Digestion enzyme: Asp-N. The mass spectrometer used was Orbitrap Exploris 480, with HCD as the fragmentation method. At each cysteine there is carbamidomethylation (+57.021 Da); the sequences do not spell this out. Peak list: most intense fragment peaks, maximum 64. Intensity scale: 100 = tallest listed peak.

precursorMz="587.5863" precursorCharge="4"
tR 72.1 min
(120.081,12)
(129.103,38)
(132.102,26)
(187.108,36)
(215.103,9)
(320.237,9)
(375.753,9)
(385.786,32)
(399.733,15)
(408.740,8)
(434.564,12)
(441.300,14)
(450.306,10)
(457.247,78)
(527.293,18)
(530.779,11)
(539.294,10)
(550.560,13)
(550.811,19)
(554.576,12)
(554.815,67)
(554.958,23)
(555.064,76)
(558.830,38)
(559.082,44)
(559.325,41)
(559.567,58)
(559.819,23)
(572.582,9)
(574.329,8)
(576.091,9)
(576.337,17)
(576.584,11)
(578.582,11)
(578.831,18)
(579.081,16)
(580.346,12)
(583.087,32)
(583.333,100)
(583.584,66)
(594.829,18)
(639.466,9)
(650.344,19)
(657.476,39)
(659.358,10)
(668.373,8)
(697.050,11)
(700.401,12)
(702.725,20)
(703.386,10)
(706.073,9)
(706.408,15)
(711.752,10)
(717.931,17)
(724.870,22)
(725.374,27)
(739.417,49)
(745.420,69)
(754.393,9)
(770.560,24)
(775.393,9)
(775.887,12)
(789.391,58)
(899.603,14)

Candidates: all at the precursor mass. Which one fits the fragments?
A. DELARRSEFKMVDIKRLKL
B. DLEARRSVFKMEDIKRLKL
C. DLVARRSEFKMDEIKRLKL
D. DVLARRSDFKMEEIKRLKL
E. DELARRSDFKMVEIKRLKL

D fits best.

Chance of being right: 0.99
Ions assigned:
mz,ion
120.081,immonium F
132.102,y_1
187.108,a_2
215.103,b_2
385.786,y_6(2+)
399.733,b_7(2+)
441.300,y_7-H2O(2+)
450.306,y_7(2+)
457.247,b_8(2+)
530.779,b_9(2+)
558.830,y_18(4+)
559.082,y_18(4+) isotope
580.346,y_9(2+)
583.087,prec-H2O(4+)
583.333,prec-NH3(4+)
583.584,prec-NH3(4+) isotope
594.829,b_10(2+)
657.476,y_5
711.752,y_17(3+)
717.931,y_11(2+)
724.870,b_12(2+)
725.374,b_12(2+) isotope
739.417,b_18(3+)
770.560,y_6
789.391,b_13(2+)
899.603,y_7